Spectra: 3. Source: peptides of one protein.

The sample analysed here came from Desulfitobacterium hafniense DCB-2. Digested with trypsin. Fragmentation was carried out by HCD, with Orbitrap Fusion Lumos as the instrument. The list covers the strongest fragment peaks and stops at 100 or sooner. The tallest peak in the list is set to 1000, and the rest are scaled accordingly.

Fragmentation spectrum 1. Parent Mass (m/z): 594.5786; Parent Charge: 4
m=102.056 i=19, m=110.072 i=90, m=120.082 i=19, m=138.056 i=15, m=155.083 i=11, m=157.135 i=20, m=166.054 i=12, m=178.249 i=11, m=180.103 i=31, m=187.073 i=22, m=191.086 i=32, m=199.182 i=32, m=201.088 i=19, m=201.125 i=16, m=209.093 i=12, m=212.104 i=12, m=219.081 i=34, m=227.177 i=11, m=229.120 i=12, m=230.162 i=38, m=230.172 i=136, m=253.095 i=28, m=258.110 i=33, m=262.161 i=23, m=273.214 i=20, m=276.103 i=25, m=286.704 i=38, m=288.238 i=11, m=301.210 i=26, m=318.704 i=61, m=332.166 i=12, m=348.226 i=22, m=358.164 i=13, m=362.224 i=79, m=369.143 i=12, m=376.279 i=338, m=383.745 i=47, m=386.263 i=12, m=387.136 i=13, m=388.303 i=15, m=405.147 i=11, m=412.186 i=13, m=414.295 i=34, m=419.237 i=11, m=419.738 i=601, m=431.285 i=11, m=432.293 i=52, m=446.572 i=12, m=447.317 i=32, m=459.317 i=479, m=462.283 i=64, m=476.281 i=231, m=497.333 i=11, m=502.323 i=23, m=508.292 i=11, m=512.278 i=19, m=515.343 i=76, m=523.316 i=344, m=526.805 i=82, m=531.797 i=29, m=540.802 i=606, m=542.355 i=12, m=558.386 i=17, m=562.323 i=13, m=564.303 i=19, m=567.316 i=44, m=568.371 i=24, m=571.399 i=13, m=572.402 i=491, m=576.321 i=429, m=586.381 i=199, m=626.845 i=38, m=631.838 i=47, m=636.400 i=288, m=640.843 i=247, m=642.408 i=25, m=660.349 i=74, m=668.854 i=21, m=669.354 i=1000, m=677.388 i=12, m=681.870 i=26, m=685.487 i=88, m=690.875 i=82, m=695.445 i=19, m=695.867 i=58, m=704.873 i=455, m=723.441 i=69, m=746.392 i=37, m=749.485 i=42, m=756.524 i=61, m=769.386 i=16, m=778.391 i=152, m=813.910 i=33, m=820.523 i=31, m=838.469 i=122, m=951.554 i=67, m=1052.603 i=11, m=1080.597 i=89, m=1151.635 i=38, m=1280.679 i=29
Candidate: (tmt)-AITAHDLEAEGAM(ox)ALLM(ox)K(tmt), probability 99%
Labelled peaks: y1 = 376.279 | y2 = 523.316 | y2++ = 262.161 | y3 = 636.400 | y3++ = 318.704 | y4 = 749.485 | y5 = 820.523 | b1 = 301.210 | b2 = 414.295 | b3 = 515.343 | b4 = 586.381 | b5 = 723.441 | b5++ = 362.224 | b6 = 838.469 | b6++ = 419.738 | b7 = 951.554 | b7++ = 476.281 | b8 = 1080.597 | b8++ = 540.802 | b9 = 1151.635 | b9++ = 576.321 | b10 = 1280.679 | b10++ = 640.843 | b11++ = 669.354 | b12++ = 704.873 | b13++ = 778.391 | b14++ = 813.910 | y2-CH4SO = 459.317 | y2-CH4SO++ = 230.162 | y3-CH4SO = 572.402 | y3-CH4SO++ = 286.704 | y4-CH4SO = 685.487 | y5-CH4SO = 756.524 | b3-H2O = 497.333 | b4-H2O = 568.371 | b8-H2O++ = 531.797 | b9-H2O++ = 567.316 | b10-H2O++ = 631.838 | b11-H2O++ = 660.349 | b12-H2O++ = 695.867 | b13-H2O++ = 769.386 | a1 = 273.214 | a4 = 558.386 | a5 = 695.445 | a8 = 1052.603 | internal EG = 187.073 | internal AM(ox)-CO = 191.086 | internal LL-CO = 199.182 | internal EA = 201.088 | internal DL-CO = 201.125 | internal AM(ox) = 219.081 | internal LL = 227.177 | internal DL = 229.120 | internal HD = 253.095 | internal AEG = 258.110 | internal GAM(ox) = 276.103 | internal M(ox)AL = 332.166 | internal DLE = 358.164 | internal EGAM(ox) = 405.147 | E immonium = 102.056 | H immonium = 110.072 | intact tag = 230.172

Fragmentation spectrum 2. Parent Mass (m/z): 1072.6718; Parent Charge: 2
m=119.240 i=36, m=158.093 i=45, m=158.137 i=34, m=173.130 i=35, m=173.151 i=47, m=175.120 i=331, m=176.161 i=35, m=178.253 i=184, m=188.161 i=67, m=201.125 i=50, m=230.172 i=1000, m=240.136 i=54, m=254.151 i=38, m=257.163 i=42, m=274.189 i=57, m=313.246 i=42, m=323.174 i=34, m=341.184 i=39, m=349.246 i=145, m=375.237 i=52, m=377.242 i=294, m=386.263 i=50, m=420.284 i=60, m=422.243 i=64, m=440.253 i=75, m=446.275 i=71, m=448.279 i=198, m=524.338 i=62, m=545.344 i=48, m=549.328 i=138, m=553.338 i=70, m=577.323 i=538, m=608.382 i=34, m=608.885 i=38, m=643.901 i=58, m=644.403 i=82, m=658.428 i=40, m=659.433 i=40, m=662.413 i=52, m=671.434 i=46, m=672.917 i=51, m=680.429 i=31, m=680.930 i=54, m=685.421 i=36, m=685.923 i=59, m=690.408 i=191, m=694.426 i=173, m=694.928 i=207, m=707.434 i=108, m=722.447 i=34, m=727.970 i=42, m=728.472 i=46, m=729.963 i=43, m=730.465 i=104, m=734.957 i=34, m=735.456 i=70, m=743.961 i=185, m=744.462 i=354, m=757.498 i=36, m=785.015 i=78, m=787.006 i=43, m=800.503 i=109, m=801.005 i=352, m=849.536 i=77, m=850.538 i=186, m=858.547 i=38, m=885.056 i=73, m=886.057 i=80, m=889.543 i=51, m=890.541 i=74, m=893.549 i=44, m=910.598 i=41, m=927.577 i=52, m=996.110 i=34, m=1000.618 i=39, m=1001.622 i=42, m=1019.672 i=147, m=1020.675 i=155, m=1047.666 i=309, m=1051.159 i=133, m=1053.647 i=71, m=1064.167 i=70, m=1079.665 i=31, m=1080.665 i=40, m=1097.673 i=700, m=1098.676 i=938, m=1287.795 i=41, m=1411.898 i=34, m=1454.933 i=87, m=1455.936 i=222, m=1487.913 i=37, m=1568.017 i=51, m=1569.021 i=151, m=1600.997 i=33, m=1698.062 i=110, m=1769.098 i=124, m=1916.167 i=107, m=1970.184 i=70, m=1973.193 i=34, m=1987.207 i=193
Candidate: (tmt)-FAELK(tmt)PAATVIVATVR, probability 99%
Labelled peaks: y1 = 175.120 | y2 = 274.189 | y3 = 375.237 | y4 = 446.275 | y5 = 545.344 | y6 = 658.428 | y7 = 757.498 | y8 = 858.547 | y10 = 1000.618 | y11 = 1097.673 | y12 = 1454.933 | y12++ = 727.970 | y13 = 1568.017 | b1 = 377.242 | b2 = 448.279 | b3 = 577.323 | b4 = 690.408 | b5 = 1047.666 | b8++ = 643.901 | b9++ = 694.426 | b10++ = 743.961 | b11++ = 800.503 | y1-NH3 = 158.093 | y2-NH3 = 257.163 | y11-H2O = 1079.665 | b9-H2O++ = 685.421 | b10-H2O++ = 734.957 | a1 = 349.246 | a2 = 420.284 | a3 = 549.328 | a4 = 662.413 | a5 = 1019.672 | p-NH3++ = 1064.167 | internal PAA = 240.136 | internal PAAT = 341.184 | internal PAATV = 440.253 | internal PAATVI = 553.338 | internal AELK(tmt) = 671.434 | intact tag = 230.172 | b8++ 13C = 644.403 | b9-H2O++ 13C = 685.923 | b9++ 13C = 694.928 | y12++ 13C = 728.472 | y10 13C = 1001.622 | a5 13C = 1020.675 | y11-H2O 13C = 1080.665 | y11 13C = 1098.676

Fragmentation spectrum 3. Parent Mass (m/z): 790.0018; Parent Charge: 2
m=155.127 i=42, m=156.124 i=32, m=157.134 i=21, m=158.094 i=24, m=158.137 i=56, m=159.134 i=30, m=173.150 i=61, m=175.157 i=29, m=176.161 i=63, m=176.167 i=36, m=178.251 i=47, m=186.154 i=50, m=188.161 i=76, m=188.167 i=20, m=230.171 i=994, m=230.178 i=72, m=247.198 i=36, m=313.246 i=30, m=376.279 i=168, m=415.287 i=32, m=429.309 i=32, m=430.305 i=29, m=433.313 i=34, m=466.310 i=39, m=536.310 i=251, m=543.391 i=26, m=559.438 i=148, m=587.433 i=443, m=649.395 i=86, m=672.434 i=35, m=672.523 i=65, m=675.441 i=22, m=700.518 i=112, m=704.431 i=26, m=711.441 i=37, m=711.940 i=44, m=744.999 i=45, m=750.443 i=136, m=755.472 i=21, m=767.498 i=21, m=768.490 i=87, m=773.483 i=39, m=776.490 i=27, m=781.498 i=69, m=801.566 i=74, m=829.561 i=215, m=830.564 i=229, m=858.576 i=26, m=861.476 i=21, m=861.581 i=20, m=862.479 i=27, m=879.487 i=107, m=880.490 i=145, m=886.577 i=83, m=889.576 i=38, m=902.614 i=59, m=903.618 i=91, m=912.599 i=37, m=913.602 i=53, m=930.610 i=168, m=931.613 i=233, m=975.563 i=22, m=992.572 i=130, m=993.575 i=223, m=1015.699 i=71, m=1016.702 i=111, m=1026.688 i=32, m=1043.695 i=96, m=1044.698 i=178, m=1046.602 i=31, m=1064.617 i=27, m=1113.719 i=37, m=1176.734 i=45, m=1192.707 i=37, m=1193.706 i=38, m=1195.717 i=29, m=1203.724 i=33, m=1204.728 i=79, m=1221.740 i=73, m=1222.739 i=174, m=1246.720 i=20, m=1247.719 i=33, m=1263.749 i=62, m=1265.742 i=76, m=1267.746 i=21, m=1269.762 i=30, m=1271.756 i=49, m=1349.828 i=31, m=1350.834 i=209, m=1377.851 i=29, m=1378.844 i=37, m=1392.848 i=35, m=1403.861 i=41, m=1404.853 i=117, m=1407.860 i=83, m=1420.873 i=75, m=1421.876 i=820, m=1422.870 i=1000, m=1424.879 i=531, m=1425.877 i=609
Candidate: (tmt)-K(tmt)IETIC(cam)K(tmt), probability 99%
Labelled peaks: y1 = 376.279 | y2 = 536.310 | y3 = 649.395 | y4 = 750.443 | y5 = 879.487 | y6 = 992.572 | b1 = 587.433 | b2 = 700.518 | b3 = 829.561 | b4 = 930.610 | b5 = 1043.695 | b6 = 1203.724 | y5-H2O = 861.476 | b4-H2O = 912.599 | a1 = 559.438 | a2 = 672.523 | a3 = 801.566 | a4 = 902.614 | a5 = 1015.699 | intact tag = 230.171 | b3 13C = 830.564

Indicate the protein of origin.
Formate--tetrahydrofolate ligase 1 (fhs1, Q251P8).

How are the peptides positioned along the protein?
AITAHDLEAEGAMALLMK (232-249), FAELKPAATVIVATVR (317-332), KIETICK (447-453).

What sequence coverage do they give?
Coverage by residue: 41 of 556 (7%).